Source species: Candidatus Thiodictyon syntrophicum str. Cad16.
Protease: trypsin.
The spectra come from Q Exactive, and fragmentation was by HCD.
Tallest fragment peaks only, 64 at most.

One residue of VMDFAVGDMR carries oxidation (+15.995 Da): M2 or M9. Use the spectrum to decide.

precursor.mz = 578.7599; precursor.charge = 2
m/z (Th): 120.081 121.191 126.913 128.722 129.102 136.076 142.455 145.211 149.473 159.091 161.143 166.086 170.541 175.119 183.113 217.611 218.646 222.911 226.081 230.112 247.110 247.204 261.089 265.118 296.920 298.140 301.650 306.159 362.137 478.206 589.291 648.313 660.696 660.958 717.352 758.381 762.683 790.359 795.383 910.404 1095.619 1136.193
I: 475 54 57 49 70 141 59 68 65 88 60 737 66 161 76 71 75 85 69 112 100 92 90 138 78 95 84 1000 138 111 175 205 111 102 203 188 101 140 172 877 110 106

It is M2, and not M9, that fits y2 at 306.159, y6 at 648.313 and y8 at 910.404. The modification is on M2: VM(ox)DFAVGDMR.

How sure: 99%
Annotation: 120.081 (immonium F), 175.119 (y1), 183.113 (b2-CH4SO), 247.110 (b2), 298.140 (b3-CH4SO), 306.159 (y2), 362.137 (b3), 478.206 (y4), 648.313 (y6), 795.383 (y7), 910.404 (y8)